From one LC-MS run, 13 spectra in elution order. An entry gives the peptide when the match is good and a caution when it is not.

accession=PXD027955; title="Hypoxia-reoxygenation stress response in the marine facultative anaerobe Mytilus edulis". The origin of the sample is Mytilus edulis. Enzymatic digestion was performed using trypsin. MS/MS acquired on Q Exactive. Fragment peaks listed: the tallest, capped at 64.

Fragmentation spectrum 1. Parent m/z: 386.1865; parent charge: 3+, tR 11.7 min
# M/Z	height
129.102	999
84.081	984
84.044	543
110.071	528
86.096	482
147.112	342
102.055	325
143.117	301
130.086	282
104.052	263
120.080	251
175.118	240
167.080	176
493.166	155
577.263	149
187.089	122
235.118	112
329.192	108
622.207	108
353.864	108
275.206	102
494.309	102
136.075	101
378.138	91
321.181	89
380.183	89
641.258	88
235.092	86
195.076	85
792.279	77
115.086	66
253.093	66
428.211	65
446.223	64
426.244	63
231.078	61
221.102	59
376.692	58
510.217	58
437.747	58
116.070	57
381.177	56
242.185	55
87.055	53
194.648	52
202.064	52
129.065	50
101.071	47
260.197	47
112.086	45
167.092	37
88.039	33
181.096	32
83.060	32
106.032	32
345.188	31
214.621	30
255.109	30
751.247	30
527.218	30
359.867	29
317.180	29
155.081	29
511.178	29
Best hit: none found

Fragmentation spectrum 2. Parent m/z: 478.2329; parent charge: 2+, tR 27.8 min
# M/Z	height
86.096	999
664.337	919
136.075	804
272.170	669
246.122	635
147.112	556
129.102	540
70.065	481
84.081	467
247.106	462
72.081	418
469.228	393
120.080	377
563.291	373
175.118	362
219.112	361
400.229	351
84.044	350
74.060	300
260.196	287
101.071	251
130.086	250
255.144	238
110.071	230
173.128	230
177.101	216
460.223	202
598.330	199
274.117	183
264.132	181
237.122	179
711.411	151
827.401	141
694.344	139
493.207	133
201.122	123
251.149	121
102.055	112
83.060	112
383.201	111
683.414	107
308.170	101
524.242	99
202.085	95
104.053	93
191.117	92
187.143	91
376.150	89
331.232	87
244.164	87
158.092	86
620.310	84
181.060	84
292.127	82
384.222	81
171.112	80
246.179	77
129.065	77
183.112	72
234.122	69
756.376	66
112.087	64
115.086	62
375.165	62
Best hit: unknown

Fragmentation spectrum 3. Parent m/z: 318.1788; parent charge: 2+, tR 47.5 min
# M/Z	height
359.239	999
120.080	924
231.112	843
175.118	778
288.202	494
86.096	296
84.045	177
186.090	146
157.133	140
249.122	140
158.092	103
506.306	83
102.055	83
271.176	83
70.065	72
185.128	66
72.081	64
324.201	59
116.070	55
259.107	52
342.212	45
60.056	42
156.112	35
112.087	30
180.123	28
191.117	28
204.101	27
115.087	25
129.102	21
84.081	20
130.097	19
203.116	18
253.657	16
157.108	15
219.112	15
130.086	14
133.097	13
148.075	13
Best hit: no confident match

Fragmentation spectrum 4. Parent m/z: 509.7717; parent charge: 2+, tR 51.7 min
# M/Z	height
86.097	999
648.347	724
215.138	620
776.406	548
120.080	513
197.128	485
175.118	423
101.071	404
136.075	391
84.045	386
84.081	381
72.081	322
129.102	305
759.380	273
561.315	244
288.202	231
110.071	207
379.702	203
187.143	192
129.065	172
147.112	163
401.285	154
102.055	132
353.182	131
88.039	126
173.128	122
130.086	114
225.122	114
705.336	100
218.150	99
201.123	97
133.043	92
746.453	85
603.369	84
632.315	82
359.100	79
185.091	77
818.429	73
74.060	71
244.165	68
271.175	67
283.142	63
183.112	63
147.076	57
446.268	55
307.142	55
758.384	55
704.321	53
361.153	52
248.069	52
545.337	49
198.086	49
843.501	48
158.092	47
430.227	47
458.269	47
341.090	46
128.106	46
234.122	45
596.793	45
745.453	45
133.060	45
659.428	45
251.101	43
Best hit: EIQSC[Carbamidomethyl]IIR (secure, 98%)
Chemical formula: C42H75N13O14S
Calculated mass: 1017.5277 Da
Fragment matches:
84.045 Imm-E-H2O
86.097 Imm-L/I
101.071 Imm-Q
102.055 a1
133.043 Imm-C(cam)
158.092 y1-NH3
175.118 y1
215.138 a2
225.122 b2-H2O
248.069 internal SC[Carbamidomethyl]
271.175 y2-NH3
288.202 y2
353.182 b3-H2O
361.153 internal SC[Carbamidomethyl]I
379.702 y6-H2O(2+)
401.285 y3
561.315 y4
648.347 y5
759.380 y6-NH3
776.406 y6

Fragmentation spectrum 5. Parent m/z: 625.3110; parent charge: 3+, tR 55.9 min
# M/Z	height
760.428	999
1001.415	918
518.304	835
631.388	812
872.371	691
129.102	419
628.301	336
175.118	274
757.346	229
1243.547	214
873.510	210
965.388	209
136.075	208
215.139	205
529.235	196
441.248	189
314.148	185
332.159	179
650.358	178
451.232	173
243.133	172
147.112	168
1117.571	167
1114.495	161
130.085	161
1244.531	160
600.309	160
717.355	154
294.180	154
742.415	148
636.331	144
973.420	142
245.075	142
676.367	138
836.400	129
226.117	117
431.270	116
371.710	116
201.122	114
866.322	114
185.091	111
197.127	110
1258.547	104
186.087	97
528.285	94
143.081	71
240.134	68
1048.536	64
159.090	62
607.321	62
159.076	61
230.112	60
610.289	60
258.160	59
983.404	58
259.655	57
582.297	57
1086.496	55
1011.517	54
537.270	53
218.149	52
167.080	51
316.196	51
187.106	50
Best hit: no confident match

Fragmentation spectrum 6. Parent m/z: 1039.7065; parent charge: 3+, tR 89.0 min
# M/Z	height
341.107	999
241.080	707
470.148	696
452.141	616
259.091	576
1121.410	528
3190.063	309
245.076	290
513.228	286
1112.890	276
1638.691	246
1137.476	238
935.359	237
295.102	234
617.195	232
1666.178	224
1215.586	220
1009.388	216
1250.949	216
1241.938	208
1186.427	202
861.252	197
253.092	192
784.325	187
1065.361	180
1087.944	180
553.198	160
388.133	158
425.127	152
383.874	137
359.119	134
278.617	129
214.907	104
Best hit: none found

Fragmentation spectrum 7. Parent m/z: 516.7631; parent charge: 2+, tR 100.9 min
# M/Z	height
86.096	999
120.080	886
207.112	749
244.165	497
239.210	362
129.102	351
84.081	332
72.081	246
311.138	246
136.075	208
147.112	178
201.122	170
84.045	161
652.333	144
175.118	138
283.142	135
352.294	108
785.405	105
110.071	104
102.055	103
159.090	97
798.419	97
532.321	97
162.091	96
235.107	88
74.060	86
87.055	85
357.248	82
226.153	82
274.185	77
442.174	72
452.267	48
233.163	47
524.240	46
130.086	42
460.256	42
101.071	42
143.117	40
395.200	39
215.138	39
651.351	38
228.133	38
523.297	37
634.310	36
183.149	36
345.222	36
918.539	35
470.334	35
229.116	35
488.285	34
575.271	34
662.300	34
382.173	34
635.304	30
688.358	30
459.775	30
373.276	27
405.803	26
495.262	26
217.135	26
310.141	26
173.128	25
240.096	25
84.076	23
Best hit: KSEDDTIPK (uncertain, 50%); alternatively WDTC[Carbamidomethyl]IIPK (outside chance, 15%)
The evidence is split between these peptides.
Fragment matches for the leading candidate:
74.060 Imm-T
84.045 Imm-E-H2O
84.081 Imm-K-NH3
86.096 Imm-L/I
102.055 Imm-E
129.102 y1-H2O
130.086 y1-NH3
147.112 y1
226.153 y2-H2O
244.165 y2
357.248 y3
688.358 y6

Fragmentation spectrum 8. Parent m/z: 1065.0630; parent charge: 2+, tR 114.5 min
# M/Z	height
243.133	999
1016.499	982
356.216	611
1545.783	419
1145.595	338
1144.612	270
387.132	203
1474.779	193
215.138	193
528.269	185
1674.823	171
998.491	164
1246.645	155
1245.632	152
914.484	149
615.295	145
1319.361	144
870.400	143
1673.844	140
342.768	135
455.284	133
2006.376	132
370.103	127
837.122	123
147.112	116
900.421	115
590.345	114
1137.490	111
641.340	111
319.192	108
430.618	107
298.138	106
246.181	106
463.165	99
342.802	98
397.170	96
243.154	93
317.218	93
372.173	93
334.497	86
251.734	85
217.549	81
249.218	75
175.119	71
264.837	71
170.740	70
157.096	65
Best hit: unidentified
Seems to contain ions of: LEIVEADLTKPESWEAAVK [z=2] - y1 147.112, b2 243.133, y2 246.181, y3 317.218, b3 356.216, b4 455.284, y9 1016.499, y15 1673.844

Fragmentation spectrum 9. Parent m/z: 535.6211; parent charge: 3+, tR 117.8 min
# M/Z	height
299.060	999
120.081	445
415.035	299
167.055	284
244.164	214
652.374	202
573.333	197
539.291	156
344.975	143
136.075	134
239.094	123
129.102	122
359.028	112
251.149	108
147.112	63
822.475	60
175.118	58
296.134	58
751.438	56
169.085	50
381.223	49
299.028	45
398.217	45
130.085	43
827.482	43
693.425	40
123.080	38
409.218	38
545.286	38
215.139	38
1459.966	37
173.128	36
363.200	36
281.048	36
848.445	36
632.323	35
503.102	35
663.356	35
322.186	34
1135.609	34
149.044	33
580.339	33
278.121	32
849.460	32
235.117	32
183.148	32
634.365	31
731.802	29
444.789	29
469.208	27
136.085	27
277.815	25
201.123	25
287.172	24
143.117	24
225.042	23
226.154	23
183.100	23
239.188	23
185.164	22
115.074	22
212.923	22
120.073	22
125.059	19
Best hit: no reliable match

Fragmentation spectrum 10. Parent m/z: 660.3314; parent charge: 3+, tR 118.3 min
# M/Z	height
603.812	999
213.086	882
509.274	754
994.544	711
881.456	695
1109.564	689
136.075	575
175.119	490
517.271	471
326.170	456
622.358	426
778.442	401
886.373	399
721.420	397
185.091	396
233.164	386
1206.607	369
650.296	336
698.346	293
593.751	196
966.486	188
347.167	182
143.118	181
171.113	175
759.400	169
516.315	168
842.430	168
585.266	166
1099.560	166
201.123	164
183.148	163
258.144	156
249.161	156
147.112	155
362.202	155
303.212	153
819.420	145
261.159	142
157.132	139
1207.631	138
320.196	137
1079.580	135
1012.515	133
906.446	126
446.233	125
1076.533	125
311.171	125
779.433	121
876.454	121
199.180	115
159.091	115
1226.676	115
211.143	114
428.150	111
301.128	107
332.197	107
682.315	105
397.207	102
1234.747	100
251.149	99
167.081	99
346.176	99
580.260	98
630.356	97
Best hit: GLAADSSTISAVM[Oxidation]ELAVGDR (probable, 90%)
Chemical formula: C81H139N23O32S
Calculated mass: 1977.9677 Da
Fragment matches:
143.118 a2
171.113 b2
175.119 y1
347.167 y3
446.233 y4
517.271 y5
630.356 y6
759.400 y7
1076.533 y10
Another precursor seems to contribute: IPDLC[Carbamidomethyl]VIFNTK [z=2] - y1 147.112, b2 211.143, b3 326.170, y3 362.202, y4 509.274, y5 622.358, y6 721.420, y7 881.456, y8 994.544, y9 1109.564

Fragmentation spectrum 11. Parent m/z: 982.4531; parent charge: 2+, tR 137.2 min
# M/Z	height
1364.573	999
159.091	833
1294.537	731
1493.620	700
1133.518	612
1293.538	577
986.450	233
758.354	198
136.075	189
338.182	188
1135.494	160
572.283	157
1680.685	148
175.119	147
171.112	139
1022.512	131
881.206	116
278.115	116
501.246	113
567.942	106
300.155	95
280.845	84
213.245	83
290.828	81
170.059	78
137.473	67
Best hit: unknown

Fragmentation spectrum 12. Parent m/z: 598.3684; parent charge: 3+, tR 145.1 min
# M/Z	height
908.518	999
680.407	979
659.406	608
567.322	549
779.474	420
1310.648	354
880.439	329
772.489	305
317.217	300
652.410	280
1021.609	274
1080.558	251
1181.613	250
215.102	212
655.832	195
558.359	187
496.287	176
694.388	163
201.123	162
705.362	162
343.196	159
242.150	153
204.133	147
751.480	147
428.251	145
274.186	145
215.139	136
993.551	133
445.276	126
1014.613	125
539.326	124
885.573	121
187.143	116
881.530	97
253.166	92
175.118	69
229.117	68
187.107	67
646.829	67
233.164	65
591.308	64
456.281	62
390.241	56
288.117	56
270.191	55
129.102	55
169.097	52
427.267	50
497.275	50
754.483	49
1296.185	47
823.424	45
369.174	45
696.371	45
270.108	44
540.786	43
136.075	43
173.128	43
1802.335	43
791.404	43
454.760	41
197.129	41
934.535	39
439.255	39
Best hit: none found

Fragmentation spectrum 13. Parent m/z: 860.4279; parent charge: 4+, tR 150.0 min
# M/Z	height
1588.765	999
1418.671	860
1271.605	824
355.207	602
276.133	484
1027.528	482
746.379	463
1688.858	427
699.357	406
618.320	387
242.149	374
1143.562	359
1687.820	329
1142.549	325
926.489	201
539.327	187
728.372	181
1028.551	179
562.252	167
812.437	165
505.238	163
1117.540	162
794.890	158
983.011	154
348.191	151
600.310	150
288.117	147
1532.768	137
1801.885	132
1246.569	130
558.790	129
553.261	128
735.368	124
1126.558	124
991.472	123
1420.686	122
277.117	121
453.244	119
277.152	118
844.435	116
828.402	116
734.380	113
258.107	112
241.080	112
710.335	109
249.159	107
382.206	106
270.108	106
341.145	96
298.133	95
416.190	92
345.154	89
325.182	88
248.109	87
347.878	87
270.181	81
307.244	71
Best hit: no peptide assigned